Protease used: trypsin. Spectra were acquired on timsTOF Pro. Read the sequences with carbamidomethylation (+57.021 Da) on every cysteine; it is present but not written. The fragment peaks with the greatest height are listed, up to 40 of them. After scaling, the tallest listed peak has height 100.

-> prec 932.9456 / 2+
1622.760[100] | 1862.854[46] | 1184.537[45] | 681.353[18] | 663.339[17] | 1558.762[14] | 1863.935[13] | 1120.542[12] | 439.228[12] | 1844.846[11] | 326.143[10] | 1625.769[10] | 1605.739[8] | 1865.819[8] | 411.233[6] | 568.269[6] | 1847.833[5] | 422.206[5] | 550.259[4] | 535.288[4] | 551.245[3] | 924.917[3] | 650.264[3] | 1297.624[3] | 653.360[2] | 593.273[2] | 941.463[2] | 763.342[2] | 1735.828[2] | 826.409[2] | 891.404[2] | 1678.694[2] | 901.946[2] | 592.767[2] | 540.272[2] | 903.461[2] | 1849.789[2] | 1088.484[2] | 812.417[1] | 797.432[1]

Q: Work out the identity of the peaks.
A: 1622.760 (y13) | 1184.537 (y9) | 681.353 (b6) | 663.339 (y5) | 1558.762 (y13-CH4SO) | 1120.542 (y9-CH4SO) | 439.228 (int IPNN) | 326.143 (int PNN) | 1605.739 (y13-NH3) | 568.269 (b5) | 422.206 (y3) | 550.259 (b5-H2O) | 535.288 (y4) | 551.245 (b5-NH3) | 1297.624 (y10) | 653.360 (a6) | 593.273 (y9^2+i) | 763.342 (int PM[Oxidation]NYQI) | 1735.828 (y14) | 826.409 (y6) | 592.767 (y9^2) | 540.272 (a5)

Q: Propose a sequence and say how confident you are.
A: EIPNNIPM[Oxidation]NYQIQM[Oxidation]K
Probability: 0.99

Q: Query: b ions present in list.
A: b5 and b6.